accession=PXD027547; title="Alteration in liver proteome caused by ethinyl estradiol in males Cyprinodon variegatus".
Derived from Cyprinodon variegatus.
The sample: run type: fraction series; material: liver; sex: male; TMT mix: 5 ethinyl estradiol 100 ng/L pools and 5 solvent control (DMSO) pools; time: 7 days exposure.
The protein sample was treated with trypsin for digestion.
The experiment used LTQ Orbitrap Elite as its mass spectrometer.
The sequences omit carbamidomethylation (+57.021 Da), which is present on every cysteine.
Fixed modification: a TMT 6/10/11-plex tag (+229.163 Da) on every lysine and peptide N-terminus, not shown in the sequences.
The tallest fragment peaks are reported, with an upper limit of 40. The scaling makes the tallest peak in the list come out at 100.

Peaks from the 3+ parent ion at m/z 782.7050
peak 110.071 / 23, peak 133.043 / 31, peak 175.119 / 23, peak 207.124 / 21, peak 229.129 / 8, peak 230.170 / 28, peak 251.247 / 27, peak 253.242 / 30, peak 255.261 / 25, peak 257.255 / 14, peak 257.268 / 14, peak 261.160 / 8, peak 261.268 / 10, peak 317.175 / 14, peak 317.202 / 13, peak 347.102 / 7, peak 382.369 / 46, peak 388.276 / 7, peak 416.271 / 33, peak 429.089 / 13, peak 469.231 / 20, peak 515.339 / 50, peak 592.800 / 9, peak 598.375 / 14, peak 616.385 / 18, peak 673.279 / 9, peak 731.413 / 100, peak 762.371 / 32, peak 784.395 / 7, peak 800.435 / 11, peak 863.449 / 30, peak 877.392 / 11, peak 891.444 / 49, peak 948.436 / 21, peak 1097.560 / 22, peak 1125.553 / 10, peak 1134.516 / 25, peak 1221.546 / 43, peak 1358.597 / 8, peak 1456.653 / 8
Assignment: SVVTDCPHSWADCVAWAR (confidence 99%)
Calculated monoisotopic mass: 2345.0884 Da; Precursor error: +2.0 ppm; Cleavages seen: 13 of 17; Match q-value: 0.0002; Observed mass: 2345.093 Da; Stretches of unproven order: C13-A17
Annotated peaks: 175.119 y1, 762.371 y6, 877.392 y7, 948.436 y8, 1134.516 y9, 1221.546 y10, 1358.597 y11, 317.202 b1, 416.271 b2, 515.339 b3, 616.385 b4, 731.413 b5, 891.444 b6, 1125.553 b8, 229.129 y2-NH3, 598.375 b4-H2O, 388.276 a2, 863.449 a6, 1097.560 a8, 347.102 ADC internal, 110.071 imm(H), 133.043 imm(C(cam)), 230.170 intact tag